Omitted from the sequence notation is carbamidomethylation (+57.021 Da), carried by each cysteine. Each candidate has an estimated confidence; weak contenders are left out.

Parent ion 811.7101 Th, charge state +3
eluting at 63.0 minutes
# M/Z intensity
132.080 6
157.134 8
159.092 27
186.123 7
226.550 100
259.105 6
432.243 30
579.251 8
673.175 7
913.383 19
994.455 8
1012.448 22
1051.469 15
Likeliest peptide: HTNPEYGNVWALGDCSSLPTSK
Conf.: 90%
Other contenders: none close
Theoretical neutral mass: 2432.1067 Da; Mass error: +0.7 ppm; Cleavages seen: 6 of 21; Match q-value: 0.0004; Order not fixed by the main ion series: H1-E5, Y6-N8, W10-L12, D14-L18, P19-K22
Labelled peaks: 159.092 (y_3-H2O²⁺); 432.243 (y_4); 579.251 (b_5); 913.383 (b_8); 994.455 (y_9); 1012.448 (b_9); 1051.469 (y_10)

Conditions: In terms of species, the sample is from Fomitopsis pinicola. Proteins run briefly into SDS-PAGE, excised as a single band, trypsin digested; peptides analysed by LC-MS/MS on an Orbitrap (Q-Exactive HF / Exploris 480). Proteolytic enzyme: trypsin. These spectra were measured on Orbitrap Exploris 480.